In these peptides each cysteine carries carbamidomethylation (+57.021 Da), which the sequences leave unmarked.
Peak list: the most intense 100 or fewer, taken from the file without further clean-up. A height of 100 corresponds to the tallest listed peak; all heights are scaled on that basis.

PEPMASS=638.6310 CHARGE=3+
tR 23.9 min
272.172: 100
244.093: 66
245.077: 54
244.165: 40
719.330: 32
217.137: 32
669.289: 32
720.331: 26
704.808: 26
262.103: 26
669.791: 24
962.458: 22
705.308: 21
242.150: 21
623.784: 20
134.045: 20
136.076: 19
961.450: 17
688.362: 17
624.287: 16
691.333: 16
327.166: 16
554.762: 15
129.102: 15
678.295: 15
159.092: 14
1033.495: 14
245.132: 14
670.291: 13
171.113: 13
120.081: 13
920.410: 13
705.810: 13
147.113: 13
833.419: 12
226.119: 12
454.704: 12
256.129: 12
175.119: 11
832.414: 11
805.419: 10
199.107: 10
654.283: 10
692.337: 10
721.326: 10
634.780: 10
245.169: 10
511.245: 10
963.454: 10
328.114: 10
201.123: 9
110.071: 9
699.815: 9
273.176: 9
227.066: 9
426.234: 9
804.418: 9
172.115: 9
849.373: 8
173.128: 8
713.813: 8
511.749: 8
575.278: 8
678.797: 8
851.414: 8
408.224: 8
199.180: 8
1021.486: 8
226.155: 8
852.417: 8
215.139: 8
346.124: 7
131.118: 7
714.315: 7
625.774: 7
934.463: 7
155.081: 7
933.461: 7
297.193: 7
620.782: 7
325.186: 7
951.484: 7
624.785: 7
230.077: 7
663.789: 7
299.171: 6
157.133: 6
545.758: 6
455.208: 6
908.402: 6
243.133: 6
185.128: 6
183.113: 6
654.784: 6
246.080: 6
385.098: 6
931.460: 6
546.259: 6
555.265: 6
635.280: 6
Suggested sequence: TPGAVNACHLSCSALLQD
Confidence: 0.99
Theoretical neutral mass: 1912.8771 Da
Precursor mass error: -3.1 ppm
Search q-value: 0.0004
From protein: Lysozyme C (LYZ, P61626)
Organism: Homo sapiens
Specificity: one end was not made by the enzyme
Order not shown by the fragments: T1-P2, N6-H9
Annotated peaks: y1 at 134.05, y2 at 262.10, b2 at 199.11, b3 at 256.13, b4 at 327.17, b5 at 426.23, b9 at 908.40, b9++ at 454.70, b10 at 1021.49, b10++ at 511.25, b11++ at 554.76, b12++ at 634.78, b13++ at 678.30, b14++ at 713.81, y2-H2O at 244.09, y2-NH3 at 245.08, b5-H2O at 408.22, b11-H2O++ at 545.76, b12-H2O++ at 625.77, b13-H2O++ at 669.29, b14-H2O++ at 704.81, a2 at 171.11, a4 at 299.17, int. PGA at 226.12, int. PGAV at 325.19, immonium H at 110.07, y2-NH3 iso1 at 246.08, b9++ iso1 at 455.21, b10++ iso1 at 511.75, b11-H2O++ iso1 at 546.26, b11++ iso1 at 555.27, b12++ iso1 at 635.28, b13-H2O++ iso1 at 669.79, b13-H2O++ iso2 at 670.29, b13++ iso1 at 678.80, b14-H2O++ iso1 at 705.31, b14-H2O++ iso2 at 705.81, b14++ iso1 at 714.32

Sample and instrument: The biological material was derived from Homo sapiens. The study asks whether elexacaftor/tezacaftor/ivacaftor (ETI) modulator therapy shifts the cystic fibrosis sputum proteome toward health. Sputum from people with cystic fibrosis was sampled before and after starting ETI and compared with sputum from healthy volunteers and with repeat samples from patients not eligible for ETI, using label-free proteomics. Sample conditions: material: sputum. The proteins had been digested by trypsin. For these measurements the instrument was Q Exactive HF.